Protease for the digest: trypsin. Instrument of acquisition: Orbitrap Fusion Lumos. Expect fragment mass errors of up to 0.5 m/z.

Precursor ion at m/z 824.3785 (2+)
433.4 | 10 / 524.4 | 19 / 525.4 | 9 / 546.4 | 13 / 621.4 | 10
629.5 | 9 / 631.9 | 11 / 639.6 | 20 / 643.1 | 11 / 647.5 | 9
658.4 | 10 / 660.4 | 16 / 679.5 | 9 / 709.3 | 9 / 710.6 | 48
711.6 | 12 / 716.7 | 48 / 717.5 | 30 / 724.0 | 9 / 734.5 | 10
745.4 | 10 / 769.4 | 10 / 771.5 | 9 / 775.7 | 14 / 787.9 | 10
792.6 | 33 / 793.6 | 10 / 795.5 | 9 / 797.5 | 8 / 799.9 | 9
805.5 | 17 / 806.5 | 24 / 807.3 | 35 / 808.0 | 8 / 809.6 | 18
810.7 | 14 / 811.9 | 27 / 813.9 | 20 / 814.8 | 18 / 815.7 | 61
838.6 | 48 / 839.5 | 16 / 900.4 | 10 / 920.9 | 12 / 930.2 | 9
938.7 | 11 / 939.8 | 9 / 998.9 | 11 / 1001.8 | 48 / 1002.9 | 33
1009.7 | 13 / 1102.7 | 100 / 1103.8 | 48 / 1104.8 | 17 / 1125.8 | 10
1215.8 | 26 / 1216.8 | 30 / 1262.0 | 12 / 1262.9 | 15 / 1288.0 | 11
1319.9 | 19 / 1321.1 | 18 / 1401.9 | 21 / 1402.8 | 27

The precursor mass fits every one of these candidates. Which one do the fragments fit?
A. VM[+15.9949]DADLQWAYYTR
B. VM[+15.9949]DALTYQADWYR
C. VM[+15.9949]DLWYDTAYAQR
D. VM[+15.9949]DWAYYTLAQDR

The answer is B, VM[+15.9949]DALTYQADWYR.

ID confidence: almost certain
Peak assignments:
ion	m/z
y8	1102.7
prec-H2O++	815.7
y7	1001.8
y8 isotope	1103.8
y6	838.6
y5	710.6
b7-H2O	792.6
y7 isotope	1002.9
y9	1215.8
y11	1401.9
y4	639.6
y3	524.4
y6 isotope	839.5
b9	1009.7
b5	546.4
y5 isotope	711.6
b8	938.7
b4	433.4
b7-H2O isotope	793.6
b6	647.5
b6-H2O	629.5